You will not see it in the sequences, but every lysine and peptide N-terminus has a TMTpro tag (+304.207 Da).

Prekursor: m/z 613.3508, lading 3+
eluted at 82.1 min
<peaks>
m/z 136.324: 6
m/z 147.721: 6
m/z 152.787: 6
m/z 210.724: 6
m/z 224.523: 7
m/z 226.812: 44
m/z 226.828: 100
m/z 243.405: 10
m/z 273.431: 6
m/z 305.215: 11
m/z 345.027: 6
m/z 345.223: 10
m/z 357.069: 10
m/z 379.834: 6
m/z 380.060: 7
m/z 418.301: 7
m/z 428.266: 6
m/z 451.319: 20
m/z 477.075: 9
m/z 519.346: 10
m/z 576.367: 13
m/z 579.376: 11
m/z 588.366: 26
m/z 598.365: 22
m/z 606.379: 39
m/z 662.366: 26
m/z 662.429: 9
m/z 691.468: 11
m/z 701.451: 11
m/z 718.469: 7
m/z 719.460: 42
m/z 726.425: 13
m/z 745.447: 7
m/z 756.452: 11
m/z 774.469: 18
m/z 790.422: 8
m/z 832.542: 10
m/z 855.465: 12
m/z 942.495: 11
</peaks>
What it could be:
1. LTSLLSEQGIM(ox)VAR | near certain
Modified residues: oxidation on M11 | Elemental formula: C73[13C]7H141N19[15N]2O25S | Precursor error: +0.1 ppm | Intensity explained: 45% | Bonds covered: 8 of 13 | Measured neutral mass: 1837.031 Da | Order not shown by the fragments: S6-E7, G9-M11, V12-R14
Peak assignments: 305.215 is cleaved tag; 345.223 is y3; 418.301 is b1; 519.346 is b2; 588.366 is b3-H2O; 598.365 is y6-CH4SO; 606.379 is b3; 662.366 is y6; 691.468 is a4; 701.451 is b4-H2O; 719.460 is b4; 726.425 is y7-CH4SO; 790.422 is y7; 832.542 is b5; 855.465 is y8-CH4SO; 942.495 is y9-CH4SO

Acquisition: The digesting enzyme was trypsin. These spectra were measured on Orbitrap Fusion Lumos.